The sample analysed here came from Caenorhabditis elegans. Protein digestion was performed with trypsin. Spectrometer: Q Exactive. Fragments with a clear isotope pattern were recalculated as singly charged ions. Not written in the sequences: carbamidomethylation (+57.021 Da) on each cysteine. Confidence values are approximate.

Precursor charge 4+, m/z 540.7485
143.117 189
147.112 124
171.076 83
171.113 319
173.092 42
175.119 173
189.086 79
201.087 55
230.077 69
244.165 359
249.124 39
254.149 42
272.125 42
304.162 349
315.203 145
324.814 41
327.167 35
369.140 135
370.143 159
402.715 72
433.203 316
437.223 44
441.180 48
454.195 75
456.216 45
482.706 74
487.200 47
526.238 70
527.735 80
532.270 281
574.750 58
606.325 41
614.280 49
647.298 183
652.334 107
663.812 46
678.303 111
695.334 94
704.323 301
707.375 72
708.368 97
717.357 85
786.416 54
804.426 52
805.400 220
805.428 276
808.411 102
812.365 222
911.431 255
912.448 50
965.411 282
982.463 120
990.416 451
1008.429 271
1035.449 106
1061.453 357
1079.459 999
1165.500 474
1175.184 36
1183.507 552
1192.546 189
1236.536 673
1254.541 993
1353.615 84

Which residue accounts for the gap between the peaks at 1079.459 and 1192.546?
Gap: 113.087 | Match: leucine or isoleucine (L/I) | Residue mass: 113.084

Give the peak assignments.
y(1) +R	175.12
y(2) +E	304.16
y(3) +E	433.20
y(4) +V	532.27
y(5) +D	647.30
y(6) +G	704.32
b(2) +ND	230.08
b(8)²⁺	454.20
b(9) +T	1008.43
b(10) +A	1079.46
b(11) +L	1192.55
b(12)²⁺ +Y	678.30
b(9)-H2O	990.42
b(10)-H2O	1061.45
GDV internal	272.13

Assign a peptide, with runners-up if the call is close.
NDAHGHFQTALYTGDVEER - very strong, 99%

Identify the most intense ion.
That peak, m/z 1079.459, is b(10): the first 10 residues (NDAHGHFQTA), charge 1+.